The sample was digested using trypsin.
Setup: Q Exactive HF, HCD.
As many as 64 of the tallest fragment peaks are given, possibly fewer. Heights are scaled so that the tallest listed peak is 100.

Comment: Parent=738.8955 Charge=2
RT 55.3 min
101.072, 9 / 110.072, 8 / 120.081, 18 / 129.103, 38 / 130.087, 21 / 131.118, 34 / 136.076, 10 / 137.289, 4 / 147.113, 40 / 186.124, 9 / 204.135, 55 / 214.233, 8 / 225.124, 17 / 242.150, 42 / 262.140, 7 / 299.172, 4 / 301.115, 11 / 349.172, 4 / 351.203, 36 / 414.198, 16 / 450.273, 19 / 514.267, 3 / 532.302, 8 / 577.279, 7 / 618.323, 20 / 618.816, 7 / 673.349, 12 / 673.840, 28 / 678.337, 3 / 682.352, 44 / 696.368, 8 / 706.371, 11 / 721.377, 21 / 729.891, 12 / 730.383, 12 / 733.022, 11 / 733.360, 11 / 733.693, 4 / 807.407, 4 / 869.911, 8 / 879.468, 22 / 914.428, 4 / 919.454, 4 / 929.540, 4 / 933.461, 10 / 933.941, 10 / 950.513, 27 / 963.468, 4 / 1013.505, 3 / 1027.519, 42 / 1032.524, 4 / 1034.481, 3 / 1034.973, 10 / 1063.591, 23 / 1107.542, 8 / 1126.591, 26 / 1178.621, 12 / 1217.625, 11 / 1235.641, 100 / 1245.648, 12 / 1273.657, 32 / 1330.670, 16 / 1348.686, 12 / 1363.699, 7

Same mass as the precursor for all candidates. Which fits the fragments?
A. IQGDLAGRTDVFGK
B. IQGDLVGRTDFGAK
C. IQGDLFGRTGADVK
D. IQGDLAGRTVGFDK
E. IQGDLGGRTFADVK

The answer is A, IQGDLAGRTDVFGK. Count the b and y ions that match: 21 for A, 13 for B, 13 for C, 15 for D and 13 for E.

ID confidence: 99%
Peaks accounted for: {"y1": 147.113, "y2": 204.135, "y3": 351.203, "y4": 450.273, "y8": 879.468, "y9": 950.513, "y10": 1063.591, "y10++": 532.302, "y11": 1178.621, "y12": 1235.641, "y12++": 618.323, "y13": 1363.699, "y13++": 682.352, "b2": 242.150, "b3": 299.172, "b4": 414.198, "b10": 1027.519, "b10++": 514.267, "b11": 1126.591, "b12": 1273.657, "b13": 1330.670, "y1-H2O": 129.103, "y1-NH3": 130.087, "y2-H2O": 186.124, "y12-H2O": 1217.625, "y13-H2O++": 673.349, "y13-NH3++": 673.840, "b2-NH3": 225.124, "parent-H2O++": 729.891, "parent-NH3++": 730.383, "int QGD": 301.115, "Imm-Q": 101.072, "Imm-F": 120.081}